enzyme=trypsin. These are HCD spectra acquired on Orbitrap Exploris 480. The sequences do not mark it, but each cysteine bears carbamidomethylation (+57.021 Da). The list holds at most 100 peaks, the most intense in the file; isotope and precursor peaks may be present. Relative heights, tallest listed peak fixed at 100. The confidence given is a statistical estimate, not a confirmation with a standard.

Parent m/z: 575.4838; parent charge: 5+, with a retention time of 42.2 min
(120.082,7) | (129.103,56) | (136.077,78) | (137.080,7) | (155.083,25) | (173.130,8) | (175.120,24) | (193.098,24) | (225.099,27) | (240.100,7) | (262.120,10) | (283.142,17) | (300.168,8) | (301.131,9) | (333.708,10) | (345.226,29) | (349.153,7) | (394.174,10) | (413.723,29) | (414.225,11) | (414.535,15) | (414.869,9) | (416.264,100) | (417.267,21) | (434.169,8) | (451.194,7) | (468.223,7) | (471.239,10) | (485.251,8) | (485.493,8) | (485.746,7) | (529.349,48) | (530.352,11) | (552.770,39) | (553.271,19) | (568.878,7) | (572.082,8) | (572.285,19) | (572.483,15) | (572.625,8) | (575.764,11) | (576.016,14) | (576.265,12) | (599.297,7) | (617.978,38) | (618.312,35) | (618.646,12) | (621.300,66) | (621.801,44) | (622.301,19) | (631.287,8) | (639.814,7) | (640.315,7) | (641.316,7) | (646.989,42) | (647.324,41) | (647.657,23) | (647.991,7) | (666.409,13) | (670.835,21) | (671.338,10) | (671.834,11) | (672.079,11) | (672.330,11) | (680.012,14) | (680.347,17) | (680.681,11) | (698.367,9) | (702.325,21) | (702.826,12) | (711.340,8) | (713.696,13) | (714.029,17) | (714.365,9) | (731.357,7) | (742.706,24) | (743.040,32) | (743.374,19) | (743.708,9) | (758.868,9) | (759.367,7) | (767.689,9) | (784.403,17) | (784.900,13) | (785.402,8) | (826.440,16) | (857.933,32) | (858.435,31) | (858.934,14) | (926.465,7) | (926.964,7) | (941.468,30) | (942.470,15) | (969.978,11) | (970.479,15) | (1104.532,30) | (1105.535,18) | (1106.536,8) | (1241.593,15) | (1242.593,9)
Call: [Carbamyl]-KQQGYSTVSHFNIVHYDCHLAAVR 0.90
Mods: carbamylation on the N-terminus | Mass error: -0.0 ppm | Share of listed intensity explained: 84%
Labelled peaks: 120.082 Imm-F, 136.077 Imm-Y, 137.080 Imm-Y isotope, 175.120 y1, 225.099 internal SH, 262.120 internal FN, 283.142 b2-NH3, 300.168 b2, 301.131 internal HY, 333.708 y6++, 345.226 y3, 349.153 internal QGY, 413.723 y7++, 414.225 y7++ isotope, 414.535 y10+++, 414.869 y10+++ isotope, 416.264 y4, 417.267 y4 isotope, 468.223 b4-NH3, 471.239 y8++, 485.251 b4, 529.349 y5, 530.352 y5 isotope, 552.770 y9++, 553.271 y9++ isotope, 572.082 precursor-NH3^5, 572.285 precursor-NH3^5 isotope, 572.483 precursor-NH3^5 2nd isotope, 617.978 y15+++, 618.312 y15+++ isotope, 618.646 y15+++ 2nd isotope, 621.300 y10++, 621.801 y10++ isotope, 622.301 y10++ 2nd isotope, 631.287 b5-NH3, 646.989 y16+++, 647.324 y16+++ isotope, 647.657 y16+++ 2nd isotope, 647.991 y16+++ 3rd isotope, 666.409 y6, 670.835 y11++, 671.338 y11++ isotope, 671.834 y11++ 2nd isotope, 672.330 y11++ 3rd isotope, 680.012 y17+++, 680.347 y17+++ isotope, 680.681 y17+++ 2nd isotope, 702.325 b12-NH3++, 702.826 b12-NH3++ isotope, 713.696 y18+++, 714.029 y18+++ isotope, 714.365 y18+++ 2nd isotope, 742.706 y19+++, 743.040 y19+++ isotope, 743.374 y19+++ 2nd isotope, 743.708 y19+++ 3rd isotope, 758.868 b13-NH3++, 759.367 b13-NH3++ isotope, 784.403 y13++, 784.900 y13++ isotope, 785.402 y13++ 2nd isotope, 826.440 y7, 857.933 y14++, 858.435 y14++ isotope, 858.934 y14++ 2nd isotope, 926.465 y15++, 926.964 y15++ isotope, 941.468 y8, 942.470 y8 isotope, 969.978 y16++, 970.479 y16++ isotope, 1104.532 y9, 1105.535 y9 isotope, 1106.536 y9 2nd isotope, 1241.593 y10, 1242.593 y10 isotope